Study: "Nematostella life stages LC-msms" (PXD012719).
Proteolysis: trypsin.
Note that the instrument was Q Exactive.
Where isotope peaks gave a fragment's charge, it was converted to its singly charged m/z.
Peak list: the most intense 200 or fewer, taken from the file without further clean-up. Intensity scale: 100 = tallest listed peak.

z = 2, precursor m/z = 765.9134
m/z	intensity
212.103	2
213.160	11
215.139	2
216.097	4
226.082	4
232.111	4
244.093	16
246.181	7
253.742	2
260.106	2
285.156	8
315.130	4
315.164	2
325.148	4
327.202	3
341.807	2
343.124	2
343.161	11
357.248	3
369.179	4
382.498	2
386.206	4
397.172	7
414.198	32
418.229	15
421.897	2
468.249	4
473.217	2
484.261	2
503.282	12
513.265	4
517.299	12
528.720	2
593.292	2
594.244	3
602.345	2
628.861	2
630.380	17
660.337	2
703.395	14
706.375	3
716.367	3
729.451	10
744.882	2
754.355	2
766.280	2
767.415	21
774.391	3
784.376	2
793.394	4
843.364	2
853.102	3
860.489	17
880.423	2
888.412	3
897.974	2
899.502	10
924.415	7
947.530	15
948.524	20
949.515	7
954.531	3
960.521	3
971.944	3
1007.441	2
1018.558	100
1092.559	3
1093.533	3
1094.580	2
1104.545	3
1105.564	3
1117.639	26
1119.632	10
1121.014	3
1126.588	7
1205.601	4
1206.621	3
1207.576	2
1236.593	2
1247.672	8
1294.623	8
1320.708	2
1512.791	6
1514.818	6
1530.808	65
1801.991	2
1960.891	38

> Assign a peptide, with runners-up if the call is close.
VANEVASMVLVGDVK
Reliability: 99%
Runners-up: none

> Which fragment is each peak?
246.18 (y2), 418.23 (y4), 517.30 (y5), 630.38 (y6), 729.45 (y7), 860.49 (y8), 947.53 (y9), 1018.56 (y10), 285.16 (b3), 414.20 (b4), 513.27 (b5), 397.17 (b4-17), 386.21 (a4), 1530.81 (p), 213.16 (int VL), 216.10 (int NE-28), 226.08 (int NE-18), 244.09 (int NE), 315.13 (int ANE), 325.15 (int NEV-18), 343.16 (int NEV)

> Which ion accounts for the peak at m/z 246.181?
For m/z 246.181, the assignment is y2: the last 2 residues (VK), charge 1+.

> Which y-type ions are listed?
y2, y4, y5, y6, y7, y8, y9 and y10.

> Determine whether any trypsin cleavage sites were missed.
Missed sites: 0.

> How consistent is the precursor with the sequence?
Error in ppm: -0.1 (calculated m/z 765.9134).